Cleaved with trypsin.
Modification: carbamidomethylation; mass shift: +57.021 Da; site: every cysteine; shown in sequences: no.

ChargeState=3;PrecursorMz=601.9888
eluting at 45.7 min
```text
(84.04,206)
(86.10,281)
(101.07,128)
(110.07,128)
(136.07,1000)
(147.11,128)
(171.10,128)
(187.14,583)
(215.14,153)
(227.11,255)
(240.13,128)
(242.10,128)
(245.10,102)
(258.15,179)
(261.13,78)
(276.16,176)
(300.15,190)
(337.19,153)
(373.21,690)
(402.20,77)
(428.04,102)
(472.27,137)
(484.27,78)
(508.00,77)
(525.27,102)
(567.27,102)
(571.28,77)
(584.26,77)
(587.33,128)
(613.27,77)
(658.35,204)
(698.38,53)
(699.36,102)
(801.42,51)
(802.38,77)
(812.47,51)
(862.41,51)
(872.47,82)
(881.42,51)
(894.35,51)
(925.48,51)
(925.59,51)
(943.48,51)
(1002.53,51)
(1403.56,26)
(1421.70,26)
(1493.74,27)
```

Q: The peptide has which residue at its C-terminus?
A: It is lysine (K).

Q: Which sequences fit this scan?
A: TLLGQQGYATLADVPEK (confidence 0.99)

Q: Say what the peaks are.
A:
ion	m/z
Imm-E-H2O	84.04
Imm-L/I	86.10
Imm-Q	101.07
y1	147.11
a2	187.14
b2	215.14
internal PE	227.11
y2-H2O	258.15
y2	276.16
y3	373.21
y4	472.27
y5	587.33
y6	658.35
b7	698.38
y8	872.47
y9-H2O	925.48
y9	943.48